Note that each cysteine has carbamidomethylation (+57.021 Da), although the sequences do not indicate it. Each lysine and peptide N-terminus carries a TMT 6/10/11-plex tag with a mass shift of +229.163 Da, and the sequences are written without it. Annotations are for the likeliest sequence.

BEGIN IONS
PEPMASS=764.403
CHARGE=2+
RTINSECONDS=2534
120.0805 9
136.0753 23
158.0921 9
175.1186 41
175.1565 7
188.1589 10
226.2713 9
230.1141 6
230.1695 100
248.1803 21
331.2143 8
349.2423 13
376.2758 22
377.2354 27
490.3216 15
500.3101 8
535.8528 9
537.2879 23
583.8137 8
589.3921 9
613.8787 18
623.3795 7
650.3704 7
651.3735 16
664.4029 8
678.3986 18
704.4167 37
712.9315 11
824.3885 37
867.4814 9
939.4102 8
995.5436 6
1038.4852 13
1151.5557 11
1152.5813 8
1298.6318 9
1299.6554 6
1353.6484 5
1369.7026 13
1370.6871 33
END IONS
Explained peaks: 230.1695 cleaved tag, 175.1186 y1, 704.4167 b4, 824.3885 y6, 377.2354 b1, 136.0753 Imm-Y, 490.3216 b2, 1038.4852 y8, 349.2423 a1, 1151.5557 y9, 158.0921 y1-17, 867.4814 b5, 120.0805 Imm-F, 589.3921 b3, 939.4102 y7, 995.5436 b6, 230.1141 internal-QT
Proposed peptide: FIVDYQTQER (0.99)
Theoretical neutral mass: 1526.7932 Da
Share of listed intensity explained: 57%
Cleavages seen: 7 of 9
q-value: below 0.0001
Protein: TBC1 domain family member 31 (TBC1D31, Q96DN5)
Location: 683-692
Taxon: Homo sapiens
Observed mass: 1526.791 Da

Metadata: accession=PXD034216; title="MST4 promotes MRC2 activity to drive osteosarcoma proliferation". Source species: Homo sapiens. Recorded for this sample: strain: SaOS-2; material: osteosarcoma cells; tmt mix: MST4 overexpression and empty vector control, three replicates each. Digestion was done with trypsin. How were the spectra acquired? On Orbitrap Fusion, using HCD.